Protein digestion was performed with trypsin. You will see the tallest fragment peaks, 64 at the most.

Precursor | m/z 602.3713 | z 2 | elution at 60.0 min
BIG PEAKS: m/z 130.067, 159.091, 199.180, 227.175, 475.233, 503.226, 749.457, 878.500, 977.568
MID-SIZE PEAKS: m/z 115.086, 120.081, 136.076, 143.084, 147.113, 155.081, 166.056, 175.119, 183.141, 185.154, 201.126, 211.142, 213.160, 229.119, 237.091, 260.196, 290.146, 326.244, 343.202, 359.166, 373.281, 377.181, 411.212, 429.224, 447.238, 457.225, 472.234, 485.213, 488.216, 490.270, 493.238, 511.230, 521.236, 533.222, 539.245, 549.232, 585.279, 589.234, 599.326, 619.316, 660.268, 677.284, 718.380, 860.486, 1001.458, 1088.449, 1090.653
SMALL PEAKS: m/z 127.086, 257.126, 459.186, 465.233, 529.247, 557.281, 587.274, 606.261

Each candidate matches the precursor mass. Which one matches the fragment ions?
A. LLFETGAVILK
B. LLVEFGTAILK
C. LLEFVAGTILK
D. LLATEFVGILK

LLVEFGTAILK, listed as B.

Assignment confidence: 99%
Interpreted peaks: 120.081 is immonium F | 147.113 is y1 | 199.180 is a2 | 213.160 is LV internal | 227.175 is b2 | 229.119 is VE internal | 260.196 is y2 | 326.244 is b3 | 373.281 is y3 | 377.181 is FGTA internal | 749.457 is y7 | 860.486 is y8-H2O | 878.500 is y8 | 977.568 is y9 | 1090.653 is y10